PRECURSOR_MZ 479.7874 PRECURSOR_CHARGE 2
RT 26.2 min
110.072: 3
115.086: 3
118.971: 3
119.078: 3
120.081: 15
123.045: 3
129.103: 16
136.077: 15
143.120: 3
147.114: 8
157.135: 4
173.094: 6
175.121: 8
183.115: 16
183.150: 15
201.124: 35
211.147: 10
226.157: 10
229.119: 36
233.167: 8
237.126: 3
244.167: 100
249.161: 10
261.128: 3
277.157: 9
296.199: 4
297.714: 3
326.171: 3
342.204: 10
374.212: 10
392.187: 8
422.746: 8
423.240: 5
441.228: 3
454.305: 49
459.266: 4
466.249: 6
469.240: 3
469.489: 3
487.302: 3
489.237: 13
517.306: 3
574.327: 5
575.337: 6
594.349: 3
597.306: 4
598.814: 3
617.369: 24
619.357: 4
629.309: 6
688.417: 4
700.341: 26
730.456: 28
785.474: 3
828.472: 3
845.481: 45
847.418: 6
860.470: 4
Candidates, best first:
1. LDLYPIPK (99%)
Molecular formula: C47H75N9O12; Mass error: +7.0 ppm; Share of listed intensity explained: 69%; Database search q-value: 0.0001; Organism: Acididesulfobacillus acetoxydans; Measured neutral mass: 957.560 Da
Peaks accounted for: 129.103 = y1-H2O | 136.077 = imm(Y) | 147.114 = y1 | 183.150 = PI-CO internal | 201.124 = a2 | 211.147 = PI internal | 226.157 = y2-H2O | 229.119 = b2 | 244.167 = y2 | 249.161 = LY-CO internal | 277.157 = LY internal | 342.204 = b3 | 374.212 = LYP internal | 392.187 = DLY internal | 423.240 = y7²⁺ | 454.305 = y4 | 489.237 = DLYP internal | 617.369 = y5 | 730.456 = y6 | 845.481 = y7

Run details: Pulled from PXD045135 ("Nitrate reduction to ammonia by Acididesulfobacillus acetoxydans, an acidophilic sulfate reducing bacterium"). The sample comes from Acididesulfobacillus acetoxydans. The sample: strain: DSM 29876; material: cells; medium: anoxic basal medium with glycerol and yeast extract; time: mid-exponential phase; treatment: nitrate as electron acceptor (20 mM nitrate). Digestion was done with trypsin. Setup: Orbitrap Exploris 480, HCD.